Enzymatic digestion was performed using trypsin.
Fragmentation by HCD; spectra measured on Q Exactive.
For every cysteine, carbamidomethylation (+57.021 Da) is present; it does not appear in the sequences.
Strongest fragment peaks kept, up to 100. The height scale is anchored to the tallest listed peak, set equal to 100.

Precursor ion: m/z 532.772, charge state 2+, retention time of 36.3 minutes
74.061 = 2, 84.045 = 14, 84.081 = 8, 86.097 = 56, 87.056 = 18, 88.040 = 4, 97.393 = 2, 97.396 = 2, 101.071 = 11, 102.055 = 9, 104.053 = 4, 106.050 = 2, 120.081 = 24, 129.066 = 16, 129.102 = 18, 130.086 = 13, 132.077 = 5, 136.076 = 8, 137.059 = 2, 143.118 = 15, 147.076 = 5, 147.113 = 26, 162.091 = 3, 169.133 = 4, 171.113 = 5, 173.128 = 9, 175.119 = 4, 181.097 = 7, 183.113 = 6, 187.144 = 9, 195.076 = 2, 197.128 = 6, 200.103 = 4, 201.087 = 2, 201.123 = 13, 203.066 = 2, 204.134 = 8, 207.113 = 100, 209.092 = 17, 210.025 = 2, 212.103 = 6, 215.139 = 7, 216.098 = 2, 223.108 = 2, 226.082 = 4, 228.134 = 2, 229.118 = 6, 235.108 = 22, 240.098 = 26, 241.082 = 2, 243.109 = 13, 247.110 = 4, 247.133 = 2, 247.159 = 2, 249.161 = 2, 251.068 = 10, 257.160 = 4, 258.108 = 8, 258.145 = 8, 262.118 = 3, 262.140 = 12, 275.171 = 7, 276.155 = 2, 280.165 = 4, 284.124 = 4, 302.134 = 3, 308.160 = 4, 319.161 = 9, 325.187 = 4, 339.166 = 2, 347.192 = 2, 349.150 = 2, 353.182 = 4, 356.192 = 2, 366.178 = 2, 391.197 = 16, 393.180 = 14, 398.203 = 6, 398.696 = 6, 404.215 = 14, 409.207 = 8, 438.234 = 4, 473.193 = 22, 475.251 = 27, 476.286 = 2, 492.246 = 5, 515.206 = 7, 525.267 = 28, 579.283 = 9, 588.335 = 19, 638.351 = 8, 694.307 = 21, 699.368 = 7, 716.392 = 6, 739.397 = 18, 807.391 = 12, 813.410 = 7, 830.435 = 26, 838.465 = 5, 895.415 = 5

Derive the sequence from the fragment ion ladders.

The neutral mass is 1063.529 Da for the 2+ precursor at m/z 532.772.

Here is the y series, read from the C-terminus and starting from water plus a proton (19.018):
y1 147.113: +128.095 = K
y2 276.155: +129.042 = E
y3 347.192: +71.037 = A
y4 404.215: +57.023 = G
y5 475.251: +71.036 = A
y6 588.335: +113.084 = L/I
y7 716.392: +128.057 = Q
y8 830.435: +114.043 = N
Interval from the last y ion to the full peptide (MH+): 234.10 = a gap (could be A + Y, or F + S, or H + P, in either order)

In the b series, reading runs from the N-terminus and begins at a proton (1.007):
b2 235.108: +234.101 = a gap (could be A + Y, or F + S, or H + P, in either order)
b3 349.150: +114.042 = N

Result: <gap 234.101>NQLAGAEK, incomplete where a mass is shown. L = Leu or Ile.

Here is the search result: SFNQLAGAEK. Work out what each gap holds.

- SF: calculated 234.100, observed 234.101
Its calculated mass is 1063.530 Da, and the precursor gives 1063.529.

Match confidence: secure
Labelled peaks: imm E-H2O (84.045) | imm K-NH3 (84.081) | imm L/I (86.097) | imm N (87.056) | imm Q (101.071) | imm E (102.055) | imm F (120.081) | y(1)-H2O (129.102) | y(1)-NH3 (130.086) | y(1) (147.113) | internal-AGA (200.103) | a(2) (207.113) | b(2) (235.108) | internal-GAE-H2O (240.098) | internal-GAE (258.108) | y(2)-H2O (258.145) | y(2) (276.155) | y(3) (347.192) | b(3) (349.150) | internal-NQL (356.192) | y(4) (404.215) | y(5) (475.251) | y(6) (588.335) | y(7)-NH3 (699.368) | y(7) (716.392) | y(8)-NH3 (813.410) | y(8) (830.435)